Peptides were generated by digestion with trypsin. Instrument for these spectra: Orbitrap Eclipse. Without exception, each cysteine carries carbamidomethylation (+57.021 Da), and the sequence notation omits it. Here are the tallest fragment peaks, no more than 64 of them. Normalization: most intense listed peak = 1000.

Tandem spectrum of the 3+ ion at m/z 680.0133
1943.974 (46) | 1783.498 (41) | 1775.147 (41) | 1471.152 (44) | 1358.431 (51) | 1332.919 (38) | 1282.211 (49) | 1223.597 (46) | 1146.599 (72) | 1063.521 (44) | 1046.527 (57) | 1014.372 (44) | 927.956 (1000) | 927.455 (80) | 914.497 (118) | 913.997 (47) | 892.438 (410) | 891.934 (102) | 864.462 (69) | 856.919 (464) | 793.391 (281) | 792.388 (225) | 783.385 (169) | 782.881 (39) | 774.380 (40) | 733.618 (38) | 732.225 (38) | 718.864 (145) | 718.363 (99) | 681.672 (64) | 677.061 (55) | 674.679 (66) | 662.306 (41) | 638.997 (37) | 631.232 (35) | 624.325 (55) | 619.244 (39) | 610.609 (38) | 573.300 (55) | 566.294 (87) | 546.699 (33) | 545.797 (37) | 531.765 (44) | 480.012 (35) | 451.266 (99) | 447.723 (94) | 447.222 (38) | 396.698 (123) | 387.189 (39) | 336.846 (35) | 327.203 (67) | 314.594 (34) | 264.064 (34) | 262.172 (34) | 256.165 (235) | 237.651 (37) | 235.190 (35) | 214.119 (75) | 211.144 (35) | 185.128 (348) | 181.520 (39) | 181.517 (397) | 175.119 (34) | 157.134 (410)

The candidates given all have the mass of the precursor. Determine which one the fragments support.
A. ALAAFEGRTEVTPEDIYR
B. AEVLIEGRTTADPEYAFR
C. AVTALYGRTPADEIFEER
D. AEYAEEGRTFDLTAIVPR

ALAAFEGRTEVTPEDIYR, candidate A.

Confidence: confident
What each peak is: a2 = 157.13; y1 = 175.12; b2 = 185.13; b3 = 256.17; b4 = 327.20; y6++ = 396.70; y7++ = 447.22; y3 = 451.27; y4 = 566.29; b11++ = 573.30; y12++ = 718.36; y12++ isotope = 718.86; y6-H2O = 774.38; y13++ = 782.88; y6 = 792.39; y15++ = 891.93; y16++ = 927.46; b10 = 1046.53